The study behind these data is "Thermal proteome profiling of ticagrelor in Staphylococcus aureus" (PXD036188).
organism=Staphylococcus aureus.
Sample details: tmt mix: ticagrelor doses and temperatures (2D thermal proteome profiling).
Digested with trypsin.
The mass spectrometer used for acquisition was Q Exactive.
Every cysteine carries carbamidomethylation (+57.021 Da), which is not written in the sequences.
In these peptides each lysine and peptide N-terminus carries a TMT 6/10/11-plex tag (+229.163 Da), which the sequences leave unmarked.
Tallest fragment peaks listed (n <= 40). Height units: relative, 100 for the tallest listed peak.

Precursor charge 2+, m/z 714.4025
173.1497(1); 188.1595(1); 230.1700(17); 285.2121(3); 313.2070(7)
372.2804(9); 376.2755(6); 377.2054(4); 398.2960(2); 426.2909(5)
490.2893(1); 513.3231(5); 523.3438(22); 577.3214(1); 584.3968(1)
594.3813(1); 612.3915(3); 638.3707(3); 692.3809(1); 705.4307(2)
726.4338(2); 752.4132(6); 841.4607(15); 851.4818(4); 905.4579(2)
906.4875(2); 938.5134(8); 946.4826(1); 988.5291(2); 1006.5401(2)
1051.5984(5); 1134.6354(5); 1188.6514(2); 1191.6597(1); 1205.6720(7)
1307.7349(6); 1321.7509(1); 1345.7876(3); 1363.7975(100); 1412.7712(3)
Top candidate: M[+15.9949]ISVNDFK - 99%
Formula: C58[13C]8H108N12[15N]2O18S
Monoisotopic mass: 1426.7896 Da
Mass error: +0.6 ppm
Intensity explained: 41%
Bond coverage: 7 of 7
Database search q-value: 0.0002
Source protein: Elongation factor P (efp, P64038)
Order taken from the database: none
Assigned peaks:
  230.1700 whole tag
  376.2755 y(1)
  377.2054 b(1)
  426.2909 b(2)-CH4SO
  490.2893 b(2)
  513.3231 b(3)-CH4SO
  523.3438 y(2)
  577.3214 b(3)
  612.3915 b(4)-CH4SO
  638.3707 y(3)
  726.4338 b(5)-CH4SO
  752.4132 y(4)
  841.4607 b(6)-CH4SO
  851.4818 y(5)
  905.4579 b(6)
  938.5134 y(6)
  988.5291 b(7)-CH4SO
  1051.5984 y(7)